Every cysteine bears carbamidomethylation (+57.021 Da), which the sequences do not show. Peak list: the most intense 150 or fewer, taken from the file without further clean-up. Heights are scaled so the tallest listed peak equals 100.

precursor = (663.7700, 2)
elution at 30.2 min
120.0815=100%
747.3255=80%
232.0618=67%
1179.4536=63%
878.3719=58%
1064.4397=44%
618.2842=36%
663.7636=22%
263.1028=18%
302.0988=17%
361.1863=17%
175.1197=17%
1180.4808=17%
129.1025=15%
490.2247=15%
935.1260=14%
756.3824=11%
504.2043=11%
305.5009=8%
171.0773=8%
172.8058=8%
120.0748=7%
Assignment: FN(+0.98)GEMEQEADR [99%]
Modifications: deamidation on N2; Elemental formula: C53H79N15O23S; Precursor error: +4.6 ppm; Bonds covered: 9 of 10; Protein match: Beta-adducin (ADD2, P35612); Position in protein: 261-271; Organism: Homo sapiens; Neutral mass: 1325.525 Da; Order not fixed by the main ion series: A9-D10
Fragment matches: 120.08 is F immonium, 747.33 is y6, 1179.45 is y10, 878.37 is y7, 1064.44 is y9, 618.28 is y5, 663.76 is precursor^2, 263.10 is b2, 302.10 is int. N(+0.98)GE, 361.19 is y3, 175.12 is y1, 490.22 is y4, 504.20 is y8^2

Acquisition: The sample material stems from Homo sapiens. Fragmented by HCD.